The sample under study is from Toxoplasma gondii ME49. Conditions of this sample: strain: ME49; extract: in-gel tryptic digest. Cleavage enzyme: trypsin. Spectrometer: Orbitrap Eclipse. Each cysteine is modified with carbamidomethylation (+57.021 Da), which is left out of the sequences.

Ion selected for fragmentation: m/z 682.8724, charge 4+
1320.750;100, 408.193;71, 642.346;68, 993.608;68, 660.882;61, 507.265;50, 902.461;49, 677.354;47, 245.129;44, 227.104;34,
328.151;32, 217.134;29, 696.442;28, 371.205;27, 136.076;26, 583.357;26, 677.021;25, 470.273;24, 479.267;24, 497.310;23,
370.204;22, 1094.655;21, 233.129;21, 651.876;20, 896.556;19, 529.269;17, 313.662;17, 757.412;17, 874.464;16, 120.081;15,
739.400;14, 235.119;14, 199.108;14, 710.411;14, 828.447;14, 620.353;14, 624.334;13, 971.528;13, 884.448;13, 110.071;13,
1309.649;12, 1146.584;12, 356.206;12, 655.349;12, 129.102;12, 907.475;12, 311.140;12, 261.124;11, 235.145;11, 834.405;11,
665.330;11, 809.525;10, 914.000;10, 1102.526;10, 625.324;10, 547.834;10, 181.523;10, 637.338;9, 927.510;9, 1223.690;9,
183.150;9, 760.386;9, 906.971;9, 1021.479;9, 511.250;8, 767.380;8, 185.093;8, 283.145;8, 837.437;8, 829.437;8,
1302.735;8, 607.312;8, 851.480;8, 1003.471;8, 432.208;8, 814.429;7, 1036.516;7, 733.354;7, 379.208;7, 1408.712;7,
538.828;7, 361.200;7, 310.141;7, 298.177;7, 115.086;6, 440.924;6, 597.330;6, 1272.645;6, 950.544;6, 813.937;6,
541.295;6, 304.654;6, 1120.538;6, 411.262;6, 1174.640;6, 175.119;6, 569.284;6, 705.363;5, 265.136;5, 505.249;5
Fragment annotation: H immonium at 110.071, F immonium at 120.081, y1-H2O at 129.102, Y immonium at 136.076, int(SP) at 185.093, int(TP) at 199.108, int(PF-CO) at 217.134, int(PE) at 227.104, int(PY-CO) at 233.129, int(PF) at 245.129, int(PY) at 261.124, b5++ at 265.136, int(FY-CO) at 283.145, int(SPL) at 298.177, int(FY) at 311.140, b3-NH3 at 328.151, b7-H2O++ at 361.200, b7++ at 370.204, y3 at 371.205, int(YPF) at 408.193, int(PSLL) at 411.262, b4 at 432.208, y12+++ at 440.924, y4 at 470.273, y9++ at 497.310, int(PYPF) at 505.249, int(PFYV) at 507.265, b5-H2O at 511.250, b5 at 529.269, y10-H2O++ at 538.828, y10++ at 547.834, y5 at 583.357, b6-H2O at 624.334, b6-NH3 at 625.324, b6 at 642.346, y12-H2O++ at 651.876, y12++ at 660.882, y6 at 696.442, y13++ at 710.411, int(PFYVPE) at 733.354, b7 at 739.400, int(PYPFYV) at 767.380, y7 at 809.525, a8 at 874.464, b8-H2O at 884.448, y8 at 896.556, b8 at 902.461, y16++ at 914.000, y9 at 993.608, y10 at 1094.655, b10 at 1146.584, y11 at 1223.690, y12-H2O at 1302.735, b11 at 1309.649, y12 at 1320.750, b12 at 1408.712
Best match: TKDSPLPYPFYVPETPSLLIVHSK (high)
Modifications: none
Calculated monoisotopic mass: 2727.4524 Da
Precursor mass error: +3.0 ppm
Explained intensity: 72%
Cleavages seen: 17 of 23
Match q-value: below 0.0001
Protein: Phospholipase (TGME49_306330, S8EYN1)
Taxon: Toxoplasma gondii
Observed mass: 2727.460 Da
Residues the ladder does not order: T1-S4, P9-F10, H22-K24